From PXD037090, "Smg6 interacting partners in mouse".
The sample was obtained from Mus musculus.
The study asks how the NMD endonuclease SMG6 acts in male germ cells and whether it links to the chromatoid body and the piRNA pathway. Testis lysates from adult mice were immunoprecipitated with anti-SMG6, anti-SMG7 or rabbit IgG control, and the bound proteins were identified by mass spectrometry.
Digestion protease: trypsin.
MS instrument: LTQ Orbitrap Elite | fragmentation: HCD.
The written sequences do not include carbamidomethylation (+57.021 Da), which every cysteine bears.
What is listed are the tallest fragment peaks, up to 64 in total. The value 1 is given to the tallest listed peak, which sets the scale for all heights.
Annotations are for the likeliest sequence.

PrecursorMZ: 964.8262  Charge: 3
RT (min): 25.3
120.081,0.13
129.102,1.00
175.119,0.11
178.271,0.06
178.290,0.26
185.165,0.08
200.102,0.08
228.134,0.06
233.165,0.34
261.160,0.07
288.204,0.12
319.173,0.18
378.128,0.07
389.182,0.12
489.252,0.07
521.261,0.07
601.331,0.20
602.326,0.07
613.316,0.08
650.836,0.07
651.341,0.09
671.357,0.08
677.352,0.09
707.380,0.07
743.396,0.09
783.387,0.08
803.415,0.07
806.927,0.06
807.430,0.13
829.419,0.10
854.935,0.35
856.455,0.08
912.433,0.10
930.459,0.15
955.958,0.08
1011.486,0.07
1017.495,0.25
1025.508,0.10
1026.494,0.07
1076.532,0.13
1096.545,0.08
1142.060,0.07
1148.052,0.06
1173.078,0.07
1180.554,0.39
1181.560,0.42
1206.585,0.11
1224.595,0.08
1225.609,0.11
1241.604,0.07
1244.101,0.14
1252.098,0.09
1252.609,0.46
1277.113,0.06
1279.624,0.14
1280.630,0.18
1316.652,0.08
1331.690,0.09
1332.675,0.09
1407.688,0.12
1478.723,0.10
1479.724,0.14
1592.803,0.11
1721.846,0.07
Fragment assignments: 175.119 is y1 | 288.204 is y2 | 601.331 is y5 | 829.419 is y7 | 930.459 is y8 | 1017.495 is y9 | 1180.554 is y10 | 1279.624 is y11 | 1479.724 is y13 | 1592.803 is y14 | 1721.846 is y15 | 1011.486 is y17(2+) | 1252.609 is y22(2+) | 1316.652 is y23(2+) | 261.160 is b2 | 650.836 is b11(2+) | 707.380 is b12(2+) | 807.430 is b14(2+) | 1244.101 is y22-NH3(2+) | 233.165 is a2 | 120.081 is imm. F | 651.341 is b11(2+) 13C | 1181.560 is y10 13C | 1280.630 is y11 13C
Best hit: FIKPLSNAYHELAQ[Deamidated]VYSTNNPSELR
Conf.: outside chance, 30%
Also possible: FIKPLSNAYHELAQVYSTNNPSELR as its M+1 isotope [outside chance, 5%]
The extra dalton could be deamidation or an isotope peak.